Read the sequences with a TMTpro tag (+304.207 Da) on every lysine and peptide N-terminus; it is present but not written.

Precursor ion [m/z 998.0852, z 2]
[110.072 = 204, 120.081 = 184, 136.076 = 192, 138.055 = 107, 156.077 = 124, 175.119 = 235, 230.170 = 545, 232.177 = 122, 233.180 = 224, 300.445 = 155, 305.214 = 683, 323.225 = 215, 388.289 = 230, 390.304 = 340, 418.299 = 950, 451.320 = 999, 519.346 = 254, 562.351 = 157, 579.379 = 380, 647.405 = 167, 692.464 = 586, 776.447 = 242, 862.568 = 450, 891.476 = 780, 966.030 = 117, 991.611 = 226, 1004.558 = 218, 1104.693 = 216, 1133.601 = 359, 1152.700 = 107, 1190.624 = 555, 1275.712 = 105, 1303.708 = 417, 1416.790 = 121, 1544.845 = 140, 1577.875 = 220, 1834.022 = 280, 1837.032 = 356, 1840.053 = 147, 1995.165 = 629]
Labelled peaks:
- 451.320: y1 +K
- 579.379: y2 +Q
- 692.464: y3 +L
- 862.568: y5 +GI
- 991.611: y6 +E
- 1104.693: y7 +I
- 1577.875: y11
- 418.299: b1 +I
- 519.346: b2 +T
- 647.405: b3 +Q
- 776.447: b4 +E
- 891.476: b5 +D
- 1004.558: b6 +I
- 1133.601: b7 +E
- 1190.624: b8 +G
- 1303.708: b9 +I
- 1416.790: b10 +L
- 1544.845: b11 +Q
- 562.351: y2-NH3
- 390.304: a1
- 1275.712: a9
- 1995.165: precursor
- 305.214: tag ion
Putative peptide: ITQEDIEGILQK, near certain
Modifications: only the fixed ones; Chemical formula: C76[13C]14H153N17[15N]4O28; Monoisotopic mass: 1994.1545 Da; Backbone bonds with an ion: 11 of 11; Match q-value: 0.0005; Species: Homo sapiens

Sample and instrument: The sample was prepared from Homo sapiens. Proteolysis: trypsin. Acquisition was done on Q Exactive HF-X. Peaks come from MaxQuant's processed lists, in which most multiply charged fragments are given as 1+.